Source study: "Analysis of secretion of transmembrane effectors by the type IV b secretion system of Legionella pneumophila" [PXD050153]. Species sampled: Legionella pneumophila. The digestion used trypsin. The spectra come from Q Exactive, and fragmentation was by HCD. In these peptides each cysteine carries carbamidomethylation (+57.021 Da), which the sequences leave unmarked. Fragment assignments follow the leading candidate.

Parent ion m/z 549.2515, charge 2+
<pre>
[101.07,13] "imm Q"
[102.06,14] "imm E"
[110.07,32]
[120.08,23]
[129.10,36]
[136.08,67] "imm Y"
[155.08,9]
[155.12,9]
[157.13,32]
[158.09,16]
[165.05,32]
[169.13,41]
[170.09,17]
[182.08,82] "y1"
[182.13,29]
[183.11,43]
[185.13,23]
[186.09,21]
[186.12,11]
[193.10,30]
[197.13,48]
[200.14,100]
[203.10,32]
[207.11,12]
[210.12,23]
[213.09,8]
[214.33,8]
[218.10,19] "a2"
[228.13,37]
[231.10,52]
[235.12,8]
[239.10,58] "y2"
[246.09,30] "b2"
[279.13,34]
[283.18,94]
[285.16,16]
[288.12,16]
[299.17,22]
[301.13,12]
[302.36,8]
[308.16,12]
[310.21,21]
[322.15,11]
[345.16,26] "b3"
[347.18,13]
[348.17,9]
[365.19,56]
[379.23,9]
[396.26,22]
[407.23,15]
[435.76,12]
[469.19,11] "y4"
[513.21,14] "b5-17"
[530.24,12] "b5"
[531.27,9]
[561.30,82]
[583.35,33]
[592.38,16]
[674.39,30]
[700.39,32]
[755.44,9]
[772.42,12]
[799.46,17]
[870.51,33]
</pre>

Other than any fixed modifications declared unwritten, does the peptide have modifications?
The answer is no.

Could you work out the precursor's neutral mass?
1096.488 Da, the result of (m/z minus 1.00728) times 2.

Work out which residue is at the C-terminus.
Tyrosine, Y.

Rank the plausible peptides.
NMVQGVTEGY 99%